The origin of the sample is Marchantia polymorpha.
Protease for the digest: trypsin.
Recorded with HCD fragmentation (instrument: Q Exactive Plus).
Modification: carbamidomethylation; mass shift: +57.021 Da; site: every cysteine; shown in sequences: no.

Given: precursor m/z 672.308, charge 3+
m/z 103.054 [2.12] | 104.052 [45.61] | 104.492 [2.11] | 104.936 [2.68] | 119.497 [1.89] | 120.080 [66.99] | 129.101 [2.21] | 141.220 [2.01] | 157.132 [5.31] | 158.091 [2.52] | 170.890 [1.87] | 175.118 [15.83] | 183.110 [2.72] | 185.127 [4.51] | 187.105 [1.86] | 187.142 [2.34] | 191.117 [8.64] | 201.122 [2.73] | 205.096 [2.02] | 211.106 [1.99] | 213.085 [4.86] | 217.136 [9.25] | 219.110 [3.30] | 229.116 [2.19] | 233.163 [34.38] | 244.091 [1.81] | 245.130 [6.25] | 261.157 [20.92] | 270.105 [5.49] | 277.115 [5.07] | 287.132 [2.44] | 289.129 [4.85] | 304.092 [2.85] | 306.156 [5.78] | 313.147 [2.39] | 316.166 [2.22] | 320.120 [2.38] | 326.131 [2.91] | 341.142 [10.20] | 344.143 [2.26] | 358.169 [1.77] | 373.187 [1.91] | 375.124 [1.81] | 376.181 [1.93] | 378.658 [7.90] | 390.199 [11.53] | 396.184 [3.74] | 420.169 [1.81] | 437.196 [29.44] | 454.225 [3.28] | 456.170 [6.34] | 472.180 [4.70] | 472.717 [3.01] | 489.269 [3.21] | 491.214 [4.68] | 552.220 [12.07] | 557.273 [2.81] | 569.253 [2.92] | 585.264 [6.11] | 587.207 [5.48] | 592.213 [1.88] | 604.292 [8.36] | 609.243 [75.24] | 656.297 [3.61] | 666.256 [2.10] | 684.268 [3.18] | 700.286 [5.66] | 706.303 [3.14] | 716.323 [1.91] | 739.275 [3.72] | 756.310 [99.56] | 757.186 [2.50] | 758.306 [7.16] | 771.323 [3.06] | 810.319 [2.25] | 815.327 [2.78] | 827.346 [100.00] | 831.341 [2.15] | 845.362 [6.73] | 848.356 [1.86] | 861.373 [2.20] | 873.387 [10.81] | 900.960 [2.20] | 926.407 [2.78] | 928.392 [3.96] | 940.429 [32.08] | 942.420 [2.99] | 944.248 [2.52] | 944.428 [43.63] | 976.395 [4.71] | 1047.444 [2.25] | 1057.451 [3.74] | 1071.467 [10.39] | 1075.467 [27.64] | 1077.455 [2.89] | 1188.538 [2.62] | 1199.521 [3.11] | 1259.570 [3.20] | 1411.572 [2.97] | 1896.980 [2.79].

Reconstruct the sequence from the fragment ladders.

Given a precursor m/z of 672.308 and a charge of 3+, the neutral mass equals 2013.902 Da.

Take water plus a proton (19.018) as the start and read the y series from the C-terminus:
y1 175.118: +156.100 = R
y2 306.156: +131.038 = M
y3 437.196: +131.040 = M
y4 552.220: +115.024 = D
y5 609.243: +57.023 = G
y6 756.310: +147.067 = F
y7 827.346: +71.036 = A
y8 940.429: +113.083 = L/I
y9 1071.467: +131.038 = M
y 1199.521: +128.054 = a gap that could be Q, or A + G
The last y ion falls 815.39 short of MH+, which corresponds to residues left unassigned

Reading the b ions from the N-terminus, with a proton (1.007) as the start:
b2 261.157: +260.150 = a gap that could be F + L/I
b3 390.199: +129.042 = E
b4 489.269: +99.070 = V
b5 604.292: +115.023 = D
b 873.387: +269.095 = residues left unassigned
b 944.428: +71.041 = A
b 1075.467: +131.039 = M
b 1188.538: +113.071 = L/I

Across the two ladders, b 604.292 to the complement of y 1199.521: 212.10 = residues left unassigned
Across the two ladders, b 873.387 to the complement of y 1199.521: 56.99 = G

So far the sequence reads [260.150]EVD[212.10]GAMLAFGDMMR, with masses in place of the unread parts. Each L may be isoleucine.

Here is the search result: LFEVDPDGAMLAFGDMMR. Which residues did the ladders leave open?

LF accounts for the 260.150 gap (calc. 260.152).
PD accounts for the 212.10 gap (calc. 212.080).
Whole peptide: calculated 2013.900 Da, measured 2013.902.

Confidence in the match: near certain, 99%
Peaks accounted for: 104.052 M immonium; 120.080 F immonium; 157.132 internal LA-CO; 158.091 y1-NH3; 175.118 y1; 185.127 internal LA; 191.117 internal AF-CO; 201.122 internal EV-CO; 205.096 internal FG; 211.106 internal EV-H2O; 213.085 internal DP; 217.136 internal ML-CO; 219.110 internal AF; 229.116 internal EV; 233.163 a2; 244.091 internal DGA; 245.130 internal ML; 261.157 b2; 270.105 internal PDG; 277.115 internal FE; 289.129 y2-NH3; 304.092 internal GDM; 306.156 y2; 316.166 internal AML; 320.120 internal FGD; 326.131 internal EVD-H2O; 341.142 internal PDGA; 344.143 internal EVD; 373.187 internal GAML; 376.181 internal FEV; 378.658 y6(2+); 390.199 b3; 420.169 y3-NH3; 437.196 y3; 472.180 internal PDGAM; 489.269 b4; 552.220 y4; 585.264 internal PDGAML; 592.213 y5-NH3; 604.292 b5; 609.243 y5; 706.303 y13(2+); 756.310 y6; 810.319 y7-NH3; 827.346 y7; 873.387 b8; 940.429 y8; 944.428 b9; 1057.451 b10-H2O; 1071.467 y9; 1075.467 b10; 1188.538 b11; 1199.521 y11